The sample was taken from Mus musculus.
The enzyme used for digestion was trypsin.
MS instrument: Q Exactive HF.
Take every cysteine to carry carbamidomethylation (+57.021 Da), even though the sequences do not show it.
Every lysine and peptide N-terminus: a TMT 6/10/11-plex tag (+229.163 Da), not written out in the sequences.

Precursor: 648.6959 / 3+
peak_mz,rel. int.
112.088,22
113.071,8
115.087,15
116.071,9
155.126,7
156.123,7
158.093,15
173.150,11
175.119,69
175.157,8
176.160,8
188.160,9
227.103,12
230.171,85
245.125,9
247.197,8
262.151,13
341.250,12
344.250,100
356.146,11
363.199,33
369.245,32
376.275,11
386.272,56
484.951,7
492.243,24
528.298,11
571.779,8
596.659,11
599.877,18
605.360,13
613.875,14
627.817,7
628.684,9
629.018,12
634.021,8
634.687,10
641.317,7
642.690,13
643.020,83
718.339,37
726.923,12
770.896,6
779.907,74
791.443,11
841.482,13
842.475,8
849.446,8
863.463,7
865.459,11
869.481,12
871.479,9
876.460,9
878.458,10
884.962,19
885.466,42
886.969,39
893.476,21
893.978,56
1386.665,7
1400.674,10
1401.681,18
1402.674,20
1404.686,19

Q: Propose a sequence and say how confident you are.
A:
#1 RPGGSQGKPEETSR (very high)

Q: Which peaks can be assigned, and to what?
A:
y1 +R	175.119
y2 +S	262.151
y3 +T	363.199
y4 +E	492.243
y6 +PE	718.339
y13^2	779.907
b1 +R	386.272
b7	869.481
b8^2 +K	613.875
b10^2 +PE	726.923
b11^2 +E	791.443
y1-NH3	158.093
y2-NH3	245.125
y13-H2O^2	770.896
b8-NH3^2	605.360
a7	841.482
parent-H2O^3	642.690
parent-NH3^3	643.020
internal-PE	227.103
internal-PEE	356.146
immonium R-NH3	112.088
cleaved tag	230.171